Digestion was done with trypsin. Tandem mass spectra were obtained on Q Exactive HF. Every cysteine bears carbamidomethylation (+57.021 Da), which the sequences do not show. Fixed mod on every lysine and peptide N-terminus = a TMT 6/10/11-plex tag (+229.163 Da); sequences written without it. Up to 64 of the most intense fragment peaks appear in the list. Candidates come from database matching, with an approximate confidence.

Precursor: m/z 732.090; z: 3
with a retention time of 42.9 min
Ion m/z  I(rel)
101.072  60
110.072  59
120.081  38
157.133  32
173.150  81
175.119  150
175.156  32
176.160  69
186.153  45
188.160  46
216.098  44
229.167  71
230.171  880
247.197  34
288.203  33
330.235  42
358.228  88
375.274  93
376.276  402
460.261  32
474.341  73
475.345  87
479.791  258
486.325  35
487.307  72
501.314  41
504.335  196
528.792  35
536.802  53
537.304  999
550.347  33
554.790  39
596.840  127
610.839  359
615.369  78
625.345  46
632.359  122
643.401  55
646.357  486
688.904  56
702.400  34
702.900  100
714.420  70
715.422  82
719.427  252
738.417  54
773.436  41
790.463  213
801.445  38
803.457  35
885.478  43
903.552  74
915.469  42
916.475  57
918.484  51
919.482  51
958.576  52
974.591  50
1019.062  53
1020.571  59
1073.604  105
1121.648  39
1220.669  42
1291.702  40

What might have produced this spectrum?
* QKQDDFALASQQK (prob. 0.99)

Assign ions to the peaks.
101.072 [immonium Q]; 120.081 [immonium F]; 216.098 [int. SQ]; 230.171 [whole tag]; 330.235 [a1]; 358.228 [b1]; 376.276 [y1]; 479.791 [b4^2+]; 486.325 [y2-18]; 487.307 [y2-17]; 504.335 [y2]; 528.792 [b5-17^2+]; 537.304 [b5^2+]; 610.839 [b6^2+]; 615.369 [y3-17]; 646.357 [b7^2+]; 702.400 [y4-17]; 702.900 [b8^2+]; 719.427 [y4]; 738.417 [b9^2+]; 773.436 [y5-17]; 790.463 [y5]; 903.552 [y6]; 958.576 [b4]; 974.591 [y7]; 1073.604 [b5]; 1121.648 [y8]; 1220.669 [b6]; 1291.702 [b7]

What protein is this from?
3-ketoacyl-CoA thiolase A, peroxisomal (Acaa1a, Q921H8), residues 197 to 209.